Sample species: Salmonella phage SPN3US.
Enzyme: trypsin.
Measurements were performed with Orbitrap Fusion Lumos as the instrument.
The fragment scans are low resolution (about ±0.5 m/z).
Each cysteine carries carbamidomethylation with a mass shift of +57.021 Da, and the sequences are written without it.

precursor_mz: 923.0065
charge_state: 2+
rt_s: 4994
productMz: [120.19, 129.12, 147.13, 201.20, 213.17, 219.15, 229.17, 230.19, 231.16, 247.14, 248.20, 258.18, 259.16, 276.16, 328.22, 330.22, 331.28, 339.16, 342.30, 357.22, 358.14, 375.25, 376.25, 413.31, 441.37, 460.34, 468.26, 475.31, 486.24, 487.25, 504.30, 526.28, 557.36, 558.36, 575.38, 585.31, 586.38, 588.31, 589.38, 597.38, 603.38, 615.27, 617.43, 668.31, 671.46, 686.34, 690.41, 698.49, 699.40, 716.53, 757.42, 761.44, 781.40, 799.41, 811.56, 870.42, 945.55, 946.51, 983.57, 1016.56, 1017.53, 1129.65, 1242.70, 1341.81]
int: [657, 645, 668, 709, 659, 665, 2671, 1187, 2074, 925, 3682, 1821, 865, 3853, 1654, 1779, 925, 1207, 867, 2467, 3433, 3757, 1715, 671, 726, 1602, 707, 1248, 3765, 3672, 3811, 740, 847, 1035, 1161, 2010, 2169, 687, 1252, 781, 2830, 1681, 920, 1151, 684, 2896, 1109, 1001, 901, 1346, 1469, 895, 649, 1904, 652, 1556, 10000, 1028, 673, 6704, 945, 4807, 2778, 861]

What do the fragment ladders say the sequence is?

The neutral mass is 1843.998 Da for the 2+ precursor at m/z 923.0065.

For the y series, read from the C-terminus and start from water plus a proton (19.018):
y1 147.13: +128.11 = K/Q
y3 331.28: +184.15 = possibly A + L/I, or P + S
y4 460.34: +129.06 = E
y5 589.38: +129.04 = E
y6 690.41: +101.03 = T
y7 761.44: +71.03 = A
y9 945.55: +184.11 = possibly A + L/I, or P + S
y10 1016.56: +71.01 = A
y11 1129.65: +113.09 = L/I
y12 1242.70: +113.05 = L/I
y13 1341.81: +99.11 = V
From the last y ion up to MH+: 503.20 = an unassigned stretch

Beginning at a proton (1.007), read the b ions from the N-terminus:
b2 276.16: +275.15 = possibly C(+57.02) + D, or F + K/Q, or K/Q + M(+15.99)
b3 375.25: +99.09 = V
b4 504.30: +129.05 = E
b5 603.38: +99.08 = V
b6 716.53: +113.15 = L/I

So far the sequence reads [275.15]VEVLLA[184.11]ATEE[184.15](K/Q), with masses in place of the unread parts. Mass does not tell L from I, so L stands for either.

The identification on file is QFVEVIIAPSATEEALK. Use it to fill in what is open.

- QF: calculated 275.127, observed 275.15
- PS: calculated 184.085, observed 184.11
- AL: calculated 184.121, observed 184.15
Its calculated mass is 1843.993 Da, and the precursor gives 1843.998.

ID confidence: very high
Annotation: 945.55 y9; 1016.56 y10; 1129.65 y11; 276.16 b2; 504.30 b4; 486.24 b4-18; 375.25 b3; 248.20 a2; 358.14 b3-17; 603.38 b5; 1242.70 y12; 357.22 b3-18; 586.38 b5-17; 585.31 b5-18; 258.18 b2-18; 460.34 y4; 716.53 b6; 589.38 y5; 575.38 a5; 690.41 y6; 946.51 y9 M+1; 698.49 b6-18; 1017.53 y10 M+1; 331.28 y3; 761.44 y7; 1341.81 y13; 671.46 y13^2+; 147.13 y1; 120.19 imm(F); 811.56 b7-18; 129.12 y1-18